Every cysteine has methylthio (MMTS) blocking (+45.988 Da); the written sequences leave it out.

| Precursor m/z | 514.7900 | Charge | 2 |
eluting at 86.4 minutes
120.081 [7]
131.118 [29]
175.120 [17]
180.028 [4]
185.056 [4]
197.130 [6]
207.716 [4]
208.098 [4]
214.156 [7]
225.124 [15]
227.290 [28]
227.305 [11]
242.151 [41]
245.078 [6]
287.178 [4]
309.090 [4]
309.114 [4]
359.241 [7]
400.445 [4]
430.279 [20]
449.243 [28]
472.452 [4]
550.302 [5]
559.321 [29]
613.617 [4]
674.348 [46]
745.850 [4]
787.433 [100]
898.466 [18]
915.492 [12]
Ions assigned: 175.120 [y1] | 359.241 [y3] | 430.279 [y4] | 559.321 [y5] | 674.348 [y6] | 787.433 [y7] | 915.492 [y8] | 242.151 [b2] | 898.466 [y8-NH3] | 449.243 [y8-H2O²⁺] | 225.124 [b2-NH3] | 214.156 [a2] | 245.078 [int DE]
Interpretation: IQIDEAALR 99%
Elemental formula: C44H77N13O15; Theoretical neutral mass: 1027.5662 Da; Error: -0.7 ppm; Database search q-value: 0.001; Measured neutral mass: 1027.565 Da; Specificity: one end was not made by the enzyme; Residues whose order the peaks leave open: A7-L8

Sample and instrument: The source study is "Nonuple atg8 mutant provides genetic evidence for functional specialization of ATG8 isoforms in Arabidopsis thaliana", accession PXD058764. organism=Arabidopsis thaliana. The sample: strain: Col-0; material: seedlings, 7-day-old; extract: streptavidin pull-down of biotinylated proteins, on-bead trypsin digest. The protease here was trypsin. Instrument and fragmentation method: Orbitrap Exploris 480, HCD.